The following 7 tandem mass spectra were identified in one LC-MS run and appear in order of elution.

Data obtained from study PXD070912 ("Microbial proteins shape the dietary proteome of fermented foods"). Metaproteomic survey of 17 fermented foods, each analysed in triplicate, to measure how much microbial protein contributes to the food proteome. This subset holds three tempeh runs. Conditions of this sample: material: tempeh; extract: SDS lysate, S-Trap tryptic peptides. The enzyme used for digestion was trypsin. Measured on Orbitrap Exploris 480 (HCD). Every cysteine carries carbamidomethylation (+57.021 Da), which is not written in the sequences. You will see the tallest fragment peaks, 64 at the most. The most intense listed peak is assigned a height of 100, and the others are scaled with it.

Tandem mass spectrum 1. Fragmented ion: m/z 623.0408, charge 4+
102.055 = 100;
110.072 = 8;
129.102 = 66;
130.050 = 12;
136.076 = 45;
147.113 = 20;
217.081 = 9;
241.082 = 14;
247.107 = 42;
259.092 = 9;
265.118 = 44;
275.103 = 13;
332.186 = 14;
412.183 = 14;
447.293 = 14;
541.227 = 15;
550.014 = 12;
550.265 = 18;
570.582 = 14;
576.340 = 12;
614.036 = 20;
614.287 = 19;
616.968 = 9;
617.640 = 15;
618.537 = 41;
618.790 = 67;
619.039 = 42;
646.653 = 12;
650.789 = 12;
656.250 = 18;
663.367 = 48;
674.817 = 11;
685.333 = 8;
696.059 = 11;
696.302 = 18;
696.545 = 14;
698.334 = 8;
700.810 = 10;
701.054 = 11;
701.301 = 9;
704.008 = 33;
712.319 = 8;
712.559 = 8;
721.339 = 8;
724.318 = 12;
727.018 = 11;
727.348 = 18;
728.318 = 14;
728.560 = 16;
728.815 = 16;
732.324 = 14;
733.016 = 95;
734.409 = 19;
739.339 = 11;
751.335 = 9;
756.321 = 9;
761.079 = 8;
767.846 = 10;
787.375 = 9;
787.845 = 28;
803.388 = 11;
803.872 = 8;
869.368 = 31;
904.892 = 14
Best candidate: EYSGDASHKSKEASDYASETAKK, secure
Molecular formula: C104H161N29O42 | Calculated monoisotopic mass: 2488.1354 Da | Matched intensity: 63% | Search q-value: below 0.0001
Assigned peaks:
102.055 = 100 [a1];
110.072 = 8 [imm H];
129.102 = 66 [y1-H2O];
130.050 = 12 [?];
136.076 = 45 [imm Y];
147.113 = 20 [y1];
217.081 = 9 [SE internal];
241.082 = 14 [?];
247.107 = 42 [?];
259.092 = 9 [?];
265.118 = 44 [a2];
275.103 = 13 [b2-H2O];
332.186 = 14 [y6(2+)];
412.183 = 14 [?];
447.293 = 14 [y4];
541.227 = 15 [?];
550.014 = 12 [y21(4+)];
550.265 = 18 [y10(2+)];
570.582 = 14 [?];
576.340 = 12 [y5];
614.036 = 20 [?];
614.287 = 19 [?];
616.968 = 9 [?];
617.640 = 15 [?];
618.537 = 41 [prec-H2O(4+)];
618.790 = 67 [prec-NH3(4+)];
619.039 = 42 [prec-NH3(4+)+i];
646.653 = 12 [y18(3+)];
650.789 = 12 [?];
656.250 = 18 [?];
663.367 = 48 [y6];
674.817 = 11 [?];
685.333 = 8 [?];
696.059 = 11 [?];
696.302 = 18 [?];
696.545 = 14 [?];
698.334 = 8 [?];
700.810 = 10 [?];
701.054 = 11 [?];
701.301 = 9 [?];
704.008 = 33 [y20(3+)];
712.319 = 8 [?];
712.559 = 8 [?];
721.339 = 8 [?];
724.318 = 12 [?];
727.018 = 11 [?];
727.348 = 18 [?];
728.318 = 14 [?];
728.560 = 16 [?];
728.815 = 16 [?];
732.324 = 14 [?];
733.016 = 95 [y21(3+)];
734.409 = 19 [y7];
739.339 = 11 [b14(2+)];
751.335 = 9 [?];
756.321 = 9 [?];
761.079 = 8 [?];
767.846 = 10 [?];
787.375 = 9 [y22(3+)];
787.845 = 28 [b15-H2O(2+)];
803.388 = 11 [?];
803.872 = 8 [?];
869.368 = 31 [b16-H2O(2+)];
904.892 = 14 [b17-H2O(2+)]

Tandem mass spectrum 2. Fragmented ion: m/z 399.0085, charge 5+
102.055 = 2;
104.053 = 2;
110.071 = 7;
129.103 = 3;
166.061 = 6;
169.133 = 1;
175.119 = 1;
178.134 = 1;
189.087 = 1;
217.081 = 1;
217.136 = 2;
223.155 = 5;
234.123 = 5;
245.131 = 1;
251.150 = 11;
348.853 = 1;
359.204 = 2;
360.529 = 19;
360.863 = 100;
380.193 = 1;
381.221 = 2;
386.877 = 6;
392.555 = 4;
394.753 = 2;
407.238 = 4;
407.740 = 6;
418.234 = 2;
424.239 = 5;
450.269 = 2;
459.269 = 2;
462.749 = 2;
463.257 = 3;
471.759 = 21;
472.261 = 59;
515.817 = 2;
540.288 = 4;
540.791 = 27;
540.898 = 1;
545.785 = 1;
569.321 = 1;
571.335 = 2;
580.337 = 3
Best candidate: IMENQSEELEEKQKKK, probable
Molecular formula: C83H143N23O31S | Calculated monoisotopic mass: 1990.0041 Da | Matched intensity: 7% | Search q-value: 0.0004
Assigned peaks:
102.055 = 2 [imm E];
104.053 = 2 [imm M];
110.071 = 7 [?];
129.103 = 3 [y1-H2O];
166.061 = 6 [?];
169.133 = 1 [?];
175.119 = 1 [?];
178.134 = 1 [?];
189.087 = 1 [?];
217.081 = 1 [?];
217.136 = 2 [a2];
223.155 = 5 [?];
234.123 = 5 [?];
245.131 = 1 [b2];
251.150 = 11 [?];
348.853 = 1 [?];
359.204 = 2 [?];
360.529 = 19 [?];
360.863 = 100 [?];
380.193 = 1 [?];
381.221 = 2 [?];
386.877 = 6 [?];
392.555 = 4 [?];
394.753 = 2 [y6(2+)];
407.238 = 4 [?];
407.740 = 6 [?];
418.234 = 2 [?];
424.239 = 5 [?];
450.269 = 2 [y7-H2O(2+)];
459.269 = 2 [y7(2+)];
462.749 = 2 [?];
463.257 = 3 [?];
471.759 = 21 [?];
472.261 = 59 [?];
515.817 = 2 [y8(2+)];
540.288 = 4 [?];
540.791 = 27 [?];
540.898 = 1 [?];
545.785 = 1 [?];
569.321 = 1 [?];
571.335 = 2 [y9-H2O(2+)];
580.337 = 3 [y9(2+)]

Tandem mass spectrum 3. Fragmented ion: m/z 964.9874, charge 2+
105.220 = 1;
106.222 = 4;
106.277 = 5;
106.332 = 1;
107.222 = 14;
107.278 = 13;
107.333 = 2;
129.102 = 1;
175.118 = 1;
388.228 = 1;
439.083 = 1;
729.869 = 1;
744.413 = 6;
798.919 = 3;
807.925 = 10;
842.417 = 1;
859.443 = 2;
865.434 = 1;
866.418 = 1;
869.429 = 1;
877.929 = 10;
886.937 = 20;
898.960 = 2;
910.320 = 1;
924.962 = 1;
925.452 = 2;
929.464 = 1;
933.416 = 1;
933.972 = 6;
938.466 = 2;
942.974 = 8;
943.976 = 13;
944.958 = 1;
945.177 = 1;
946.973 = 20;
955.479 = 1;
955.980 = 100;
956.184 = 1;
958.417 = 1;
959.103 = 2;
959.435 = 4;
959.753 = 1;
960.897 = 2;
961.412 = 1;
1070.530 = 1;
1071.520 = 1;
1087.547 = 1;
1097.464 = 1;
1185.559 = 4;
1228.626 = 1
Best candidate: AQDTREAAARDAREAAAR, secure
Molecular formula: C75H129N31O29 | Calculated monoisotopic mass: 1927.9572 Da | Matched intensity: 51% | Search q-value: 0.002
Assigned peaks:
105.220 = 1 [?];
106.222 = 4 [?];
106.277 = 5 [?];
106.332 = 1 [?];
107.222 = 14 [?];
107.278 = 13 [?];
107.333 = 2 [?];
129.102 = 1 [?];
175.118 = 1 [y1];
388.228 = 1 [y4];
439.083 = 1 [?];
729.869 = 1 [?];
744.413 = 6 [y7];
798.919 = 3 [y15-H2O(2+)];
807.925 = 10 [y15(2+)];
842.417 = 1 [b16(2+)];
859.443 = 2 [y8];
865.434 = 1 [y16(2+)];
866.418 = 1 [?];
869.429 = 1 [b17-NH3(2+)];
877.929 = 10 [b17(2+)];
886.937 = 20 [?];
898.960 = 2 [?];
910.320 = 1 [?];
924.962 = 1 [?];
925.452 = 2 [?];
929.464 = 1 [y17(2+)];
933.416 = 1 [?];
933.972 = 6 [?];
938.466 = 2 [?];
942.974 = 8 [?];
943.976 = 13 [?];
944.958 = 1 [?];
945.177 = 1 [?];
946.973 = 20 [?];
955.479 = 1 [?];
955.980 = 100 [prec-H2O(2+)];
956.184 = 1 [?];
958.417 = 1 [?];
959.103 = 2 [?];
959.435 = 4 [?];
959.753 = 1 [?];
960.897 = 2 [?];
961.412 = 1 [?];
1070.530 = 1 [b10];
1071.520 = 1 [?];
1087.547 = 1 [?];
1097.464 = 1 [?];
1185.559 = 4 [b11];
1228.626 = 1 [y12]

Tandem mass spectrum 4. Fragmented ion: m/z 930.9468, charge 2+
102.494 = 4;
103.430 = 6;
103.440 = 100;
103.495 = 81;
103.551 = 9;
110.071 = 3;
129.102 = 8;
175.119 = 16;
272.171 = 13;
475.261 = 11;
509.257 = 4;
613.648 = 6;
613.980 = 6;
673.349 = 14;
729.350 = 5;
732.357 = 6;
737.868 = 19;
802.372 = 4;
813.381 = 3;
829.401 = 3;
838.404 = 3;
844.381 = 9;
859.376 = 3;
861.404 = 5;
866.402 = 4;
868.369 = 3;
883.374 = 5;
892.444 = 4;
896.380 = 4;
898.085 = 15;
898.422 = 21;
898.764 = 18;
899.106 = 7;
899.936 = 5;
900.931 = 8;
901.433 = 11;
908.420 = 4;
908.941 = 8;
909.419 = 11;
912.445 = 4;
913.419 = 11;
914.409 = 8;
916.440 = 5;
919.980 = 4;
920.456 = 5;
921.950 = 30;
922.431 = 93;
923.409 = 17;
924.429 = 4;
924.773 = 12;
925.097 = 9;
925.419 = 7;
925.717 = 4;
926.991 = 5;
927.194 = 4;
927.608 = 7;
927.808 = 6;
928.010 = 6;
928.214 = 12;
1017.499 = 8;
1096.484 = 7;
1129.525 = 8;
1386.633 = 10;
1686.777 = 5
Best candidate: WAEEKAEREQEQATR, secure
Molecular formula: C77H121N25O29 | Calculated monoisotopic mass: 1859.8762 Da | Matched intensity: 33% | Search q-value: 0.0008
Assigned peaks:
102.494 = 4 [?];
103.430 = 6 [?];
103.440 = 100 [?];
103.495 = 81 [?];
103.551 = 9 [?];
110.071 = 3 [?];
129.102 = 8 [?];
175.119 = 16 [y1];
272.171 = 13 [?];
475.261 = 11 [y4];
509.257 = 4 [y8(2+)];
613.648 = 6 [?];
613.980 = 6 [?];
673.349 = 14 [y11(2+)];
729.350 = 5 [y12-NH3(2+)];
732.357 = 6 [y6];
737.868 = 19 [y12(2+)];
802.372 = 4 [y13(2+)];
813.381 = 3 [?];
829.401 = 3 [y14-NH3(2+)];
838.404 = 3 [?];
844.381 = 9 [b7];
859.376 = 3 [?];
861.404 = 5 [y7];
866.402 = 4 [?];
868.369 = 3 [?];
883.374 = 5 [?];
892.444 = 4 [?];
896.380 = 4 [?];
898.085 = 15 [?];
898.422 = 21 [?];
898.764 = 18 [?];
899.106 = 7 [?];
899.936 = 5 [?];
900.931 = 8 [?];
901.433 = 11 [?];
908.420 = 4 [?];
908.941 = 8 [?];
909.419 = 11 [?];
912.445 = 4 [?];
913.419 = 11 [?];
914.409 = 8 [?];
916.440 = 5 [?];
919.980 = 4 [?];
920.456 = 5 [?];
921.950 = 30 [prec-H2O(2+)];
922.431 = 93 [prec-NH3(2+)];
923.409 = 17 [?];
924.429 = 4 [?];
924.773 = 12 [?];
925.097 = 9 [?];
925.419 = 7 [?];
925.717 = 4 [?];
926.991 = 5 [?];
927.194 = 4 [?];
927.608 = 7 [?];
927.808 = 6 [?];
928.010 = 6 [?];
928.214 = 12 [?];
1017.499 = 8 [y8];
1096.484 = 7 [?];
1129.525 = 8 [b9];
1386.633 = 10 [b11];
1686.777 = 5 [b14]

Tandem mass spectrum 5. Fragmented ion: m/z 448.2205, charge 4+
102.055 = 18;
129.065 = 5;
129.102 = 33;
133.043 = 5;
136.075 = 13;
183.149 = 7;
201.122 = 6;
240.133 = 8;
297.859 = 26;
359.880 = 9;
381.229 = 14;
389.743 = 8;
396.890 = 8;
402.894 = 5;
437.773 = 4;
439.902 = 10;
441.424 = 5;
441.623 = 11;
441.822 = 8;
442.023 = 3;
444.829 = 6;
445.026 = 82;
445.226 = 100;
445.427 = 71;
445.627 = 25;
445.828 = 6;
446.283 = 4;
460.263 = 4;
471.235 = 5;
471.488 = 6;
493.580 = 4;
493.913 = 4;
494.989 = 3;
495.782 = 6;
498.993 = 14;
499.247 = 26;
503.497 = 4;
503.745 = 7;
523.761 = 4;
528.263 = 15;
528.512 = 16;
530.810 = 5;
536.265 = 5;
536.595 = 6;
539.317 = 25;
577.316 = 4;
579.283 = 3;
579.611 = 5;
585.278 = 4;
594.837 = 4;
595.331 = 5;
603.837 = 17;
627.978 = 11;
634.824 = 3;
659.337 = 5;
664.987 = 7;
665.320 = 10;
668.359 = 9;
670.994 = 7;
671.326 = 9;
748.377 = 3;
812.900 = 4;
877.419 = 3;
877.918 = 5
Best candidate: AGEYTDYASQKAKETK, probable
Molecular formula: C77H120N20O29 | Calculated monoisotopic mass: 1788.8530 Da | Matched intensity: 11% | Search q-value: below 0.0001
Assigned peaks:
102.055 = 18 [imm E];
129.065 = 5 [b2];
129.102 = 33 [y1-H2O];
133.043 = 5 [?];
136.075 = 13 [imm Y];
183.149 = 7 [?];
201.122 = 6 [?];
240.133 = 8 [?];
297.859 = 26 [?];
359.880 = 9 [?];
381.229 = 14 [?];
389.743 = 8 [?];
396.890 = 8 [?];
402.894 = 5 [?];
437.773 = 4 [?];
439.902 = 10 [?];
441.424 = 5 [?];
441.623 = 11 [?];
441.822 = 8 [?];
442.023 = 3 [?];
444.829 = 6 [?];
445.026 = 82 [?];
445.226 = 100 [?];
445.427 = 71 [?];
445.627 = 25 [?];
445.828 = 6 [?];
446.283 = 4 [?];
460.263 = 4 [y8(2+)];
471.235 = 5 [?];
471.488 = 6 [?];
493.580 = 4 [?];
493.913 = 4 [?];
494.989 = 3 [?];
495.782 = 6 [y9(2+)];
498.993 = 14 [?];
499.247 = 26 [?];
503.497 = 4 [?];
503.745 = 7 [?];
523.761 = 4 [?];
528.263 = 15 [?];
528.512 = 16 [?];
530.810 = 5 [?];
536.265 = 5 [?];
536.595 = 6 [?];
539.317 = 25 [?];
577.316 = 4 [y10(2+)];
579.283 = 3 [?];
579.611 = 5 [?];
585.278 = 4 [?];
594.837 = 4 [?];
595.331 = 5 [?];
603.837 = 17 [?];
627.978 = 11 [?];
634.824 = 3 [y11(2+)];
659.337 = 5 [?];
664.987 = 7 [?];
665.320 = 10 [?];
668.359 = 9 [?];
670.994 = 7 [?];
671.326 = 9 [?];
748.377 = 3 [?];
812.900 = 4 [?];
877.419 = 3 [?];
877.918 = 5 [?]

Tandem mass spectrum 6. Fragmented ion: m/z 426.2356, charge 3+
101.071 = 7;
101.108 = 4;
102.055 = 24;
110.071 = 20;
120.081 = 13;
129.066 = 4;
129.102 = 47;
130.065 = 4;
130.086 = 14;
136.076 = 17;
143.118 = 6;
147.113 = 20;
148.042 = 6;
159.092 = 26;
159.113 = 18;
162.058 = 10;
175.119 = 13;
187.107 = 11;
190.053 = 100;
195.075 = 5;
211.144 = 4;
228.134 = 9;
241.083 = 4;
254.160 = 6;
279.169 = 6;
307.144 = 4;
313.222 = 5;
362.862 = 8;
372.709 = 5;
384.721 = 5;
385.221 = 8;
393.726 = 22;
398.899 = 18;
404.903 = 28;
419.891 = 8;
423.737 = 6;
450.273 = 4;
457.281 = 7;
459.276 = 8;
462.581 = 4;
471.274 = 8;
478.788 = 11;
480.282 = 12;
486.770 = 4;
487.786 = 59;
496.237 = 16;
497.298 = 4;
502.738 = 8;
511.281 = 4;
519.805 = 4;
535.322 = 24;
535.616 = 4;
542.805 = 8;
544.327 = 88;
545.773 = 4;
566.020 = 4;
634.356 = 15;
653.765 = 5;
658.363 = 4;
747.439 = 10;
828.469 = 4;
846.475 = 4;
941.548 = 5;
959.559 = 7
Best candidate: [Acetyl]-M[Oxidation]LGGLLHRGHK, secure
Molecular formula: C55H93N19O14S | Calculated monoisotopic mass: 1275.6870 Da | Matched intensity: 51% | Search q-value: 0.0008
Assigned peaks:
101.071 = 7 [?];
101.108 = 4 [imm K];
102.055 = 24 [?];
110.071 = 20 [imm H];
120.081 = 13 [?];
129.066 = 4 [?];
129.102 = 47 [y1-H2O];
130.065 = 4 [?];
130.086 = 14 [y1-NH3];
136.076 = 17 [?];
143.118 = 6 [?];
147.113 = 20 [y1];
148.042 = 6 [?];
159.092 = 26 [?];
159.113 = 18 [?];
162.058 = 10 [a1];
175.119 = 13 [?];
187.107 = 11 [?];
190.053 = 100 [b1];
195.075 = 5 [?];
211.144 = 4 [?];
228.134 = 9 [LGG internal];
241.083 = 4 [?];
254.160 = 6 [?];
279.169 = 6 [?];
307.144 = 4 [?];
313.222 = 5 [?];
362.862 = 8 [?];
372.709 = 5 [?];
384.721 = 5 [?];
385.221 = 8 [?];
393.726 = 22 [?];
398.899 = 18 [?];
404.903 = 28 [prec-CH4SO(3+)];
419.891 = 8 [?];
423.737 = 6 [?];
450.273 = 4 [?];
457.281 = 7 [?];
459.276 = 8 [y8(2+)];
462.581 = 4 [?];
471.274 = 8 [?];
478.788 = 11 [?];
480.282 = 12 [?];
486.770 = 4 [?];
487.786 = 59 [y9(2+)];
496.237 = 16 [?];
497.298 = 4 [y4];
502.738 = 8 [?];
511.281 = 4 [?];
519.805 = 4 [?];
535.322 = 24 [?];
535.616 = 4 [?];
542.805 = 8 [?];
544.327 = 88 [y10(2+)];
545.773 = 4 [?];
566.020 = 4 [?];
634.356 = 15 [y5];
653.765 = 5 [?];
658.363 = 4 [?];
747.439 = 10 [y6];
828.469 = 4 [?];
846.475 = 4 [?];
941.548 = 5 [?];
959.559 = 7 [?]

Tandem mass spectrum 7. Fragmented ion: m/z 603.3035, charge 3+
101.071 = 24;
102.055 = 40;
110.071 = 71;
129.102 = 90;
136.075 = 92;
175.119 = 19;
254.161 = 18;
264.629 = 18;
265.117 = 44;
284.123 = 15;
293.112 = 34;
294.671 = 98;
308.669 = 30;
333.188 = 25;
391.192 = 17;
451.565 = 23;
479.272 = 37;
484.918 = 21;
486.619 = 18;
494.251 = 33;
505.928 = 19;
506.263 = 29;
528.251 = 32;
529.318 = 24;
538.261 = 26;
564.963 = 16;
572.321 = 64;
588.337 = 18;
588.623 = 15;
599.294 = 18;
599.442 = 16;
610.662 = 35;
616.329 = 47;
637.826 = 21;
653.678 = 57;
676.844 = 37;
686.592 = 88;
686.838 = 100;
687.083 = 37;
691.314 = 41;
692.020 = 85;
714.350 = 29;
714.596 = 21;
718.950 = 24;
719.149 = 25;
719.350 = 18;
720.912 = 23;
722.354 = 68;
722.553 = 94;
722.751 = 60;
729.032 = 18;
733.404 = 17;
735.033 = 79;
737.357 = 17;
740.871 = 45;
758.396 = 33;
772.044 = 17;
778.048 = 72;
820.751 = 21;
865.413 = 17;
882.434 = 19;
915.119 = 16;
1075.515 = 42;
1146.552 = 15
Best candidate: YEAGIKAPSSIYHSER, secure
Molecular formula: C80H122N22O26 | Calculated monoisotopic mass: 1806.8901 Da | Matched intensity: 23% | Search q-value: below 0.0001
Assigned peaks:
101.071 = 24 [?];
102.055 = 40 [imm E];
110.071 = 71 [imm H];
129.102 = 90 [?];
136.075 = 92 [imm Y];
175.119 = 19 [y1];
254.161 = 18 [?];
264.629 = 18 [y4(2+)];
265.117 = 44 [a2];
284.123 = 15 [?];
293.112 = 34 [b2];
294.671 = 98 [?];
308.669 = 30 [?];
333.188 = 25 [?];
391.192 = 17 [y3];
451.565 = 23 [?];
479.272 = 37 [?];
484.918 = 21 [?];
486.619 = 18 [?];
494.251 = 33 [?];
505.928 = 19 [?];
506.263 = 29 [?];
528.251 = 32 [y4];
529.318 = 24 [?];
538.261 = 26 [y9(2+)];
564.963 = 16 [?];
572.321 = 64 [?];
588.337 = 18 [?];
588.623 = 15 [?];
599.294 = 18 [?];
599.442 = 16 [?];
610.662 = 35 [?];
616.329 = 47 [?];
637.826 = 21 [y11(2+)];
653.678 = 57 [?];
676.844 = 37 [?];
686.592 = 88 [?];
686.838 = 100 [?];
687.083 = 37 [?];
691.314 = 41 [y5];
692.020 = 85 [?];
714.350 = 29 [?];
714.596 = 21 [?];
718.950 = 24 [?];
719.149 = 25 [?];
719.350 = 18 [?];
720.912 = 23 [?];
722.354 = 68 [?];
722.553 = 94 [?];
722.751 = 60 [?];
729.032 = 18 [?];
733.404 = 17 [?];
735.033 = 79 [?];
737.357 = 17 [?];
740.871 = 45 [?];
758.396 = 33 [y14(2+)];
772.044 = 17 [?];
778.048 = 72 [?];
820.751 = 21 [?];
865.413 = 17 [?];
882.434 = 19 [?];
915.119 = 16 [?];
1075.515 = 42 [y9];
1146.552 = 15 [y10]